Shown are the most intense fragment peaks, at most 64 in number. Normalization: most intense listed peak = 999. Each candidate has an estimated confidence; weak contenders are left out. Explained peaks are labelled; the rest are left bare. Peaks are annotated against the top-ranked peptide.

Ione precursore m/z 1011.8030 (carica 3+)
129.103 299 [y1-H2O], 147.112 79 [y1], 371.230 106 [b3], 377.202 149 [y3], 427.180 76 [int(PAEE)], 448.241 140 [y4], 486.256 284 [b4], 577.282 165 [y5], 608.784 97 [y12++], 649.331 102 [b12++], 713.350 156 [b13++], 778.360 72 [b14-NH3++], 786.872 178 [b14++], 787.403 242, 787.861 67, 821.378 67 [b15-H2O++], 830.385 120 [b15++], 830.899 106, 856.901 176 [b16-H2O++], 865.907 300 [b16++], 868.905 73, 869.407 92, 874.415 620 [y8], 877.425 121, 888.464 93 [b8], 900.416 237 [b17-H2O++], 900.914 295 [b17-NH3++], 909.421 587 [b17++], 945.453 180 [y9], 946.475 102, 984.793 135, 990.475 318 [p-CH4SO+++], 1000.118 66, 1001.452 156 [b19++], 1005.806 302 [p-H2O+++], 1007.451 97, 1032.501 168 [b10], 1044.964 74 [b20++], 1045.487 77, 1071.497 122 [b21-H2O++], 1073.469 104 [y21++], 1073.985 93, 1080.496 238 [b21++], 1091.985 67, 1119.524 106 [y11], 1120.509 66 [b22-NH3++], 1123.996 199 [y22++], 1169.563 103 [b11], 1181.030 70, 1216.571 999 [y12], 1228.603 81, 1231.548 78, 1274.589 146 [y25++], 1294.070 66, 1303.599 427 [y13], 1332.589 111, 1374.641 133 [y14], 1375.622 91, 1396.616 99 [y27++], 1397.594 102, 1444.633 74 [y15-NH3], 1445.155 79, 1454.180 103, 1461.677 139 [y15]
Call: KLEDSTITGSHQQM(ox)SASPSSAPAEEATEK
Match confidence: 99%
Elemental formula: C123H201N35O52S; Calculated mass: 3032.3881 Da; Precursor mass error: -0.3 ppm; Share of listed intensity explained: 80%; Measured neutral mass: 3032.387 Da

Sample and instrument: Sample organism: Homo sapiens. Fragment ions were generated by HCD.